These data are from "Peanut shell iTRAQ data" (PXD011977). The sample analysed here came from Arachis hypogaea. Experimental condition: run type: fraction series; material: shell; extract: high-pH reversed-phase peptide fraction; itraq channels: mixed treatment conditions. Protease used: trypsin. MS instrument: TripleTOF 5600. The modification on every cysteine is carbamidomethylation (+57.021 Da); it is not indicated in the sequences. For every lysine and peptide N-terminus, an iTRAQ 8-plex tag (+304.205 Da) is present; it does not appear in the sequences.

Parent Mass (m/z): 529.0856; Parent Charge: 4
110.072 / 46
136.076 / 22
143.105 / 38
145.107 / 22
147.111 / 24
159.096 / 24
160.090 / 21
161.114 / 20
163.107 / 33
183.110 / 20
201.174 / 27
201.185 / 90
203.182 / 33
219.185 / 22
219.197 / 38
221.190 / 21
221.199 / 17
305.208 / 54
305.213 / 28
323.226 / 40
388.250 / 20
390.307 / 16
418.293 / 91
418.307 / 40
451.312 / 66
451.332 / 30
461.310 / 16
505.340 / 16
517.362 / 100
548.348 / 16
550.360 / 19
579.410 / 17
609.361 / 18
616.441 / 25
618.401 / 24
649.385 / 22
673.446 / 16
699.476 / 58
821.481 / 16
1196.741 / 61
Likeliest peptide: LVVTVTPTDKK - firm
Modifications: only the fixed ones | Chemical formula: C75[13C]21H169N22[15N]3O26 | Calculated monoisotopic mass: 2112.3286 Da | Precursor mass error: -7.2 ppm | Cleavages seen: 6 of 10 | Precursor neutral mass: 2112.313 Da | Cleavage: one end was not made by the enzyme | Order not fixed by the main ion series: T4-T6, T8-K10
Peak labels:
ion	m/z
intact tag	305.213
a1	390.307
b1	418.293
y1	451.312
b2	517.362
y4++	550.360
b3	616.441
b4-H2O	699.476
y5	1196.741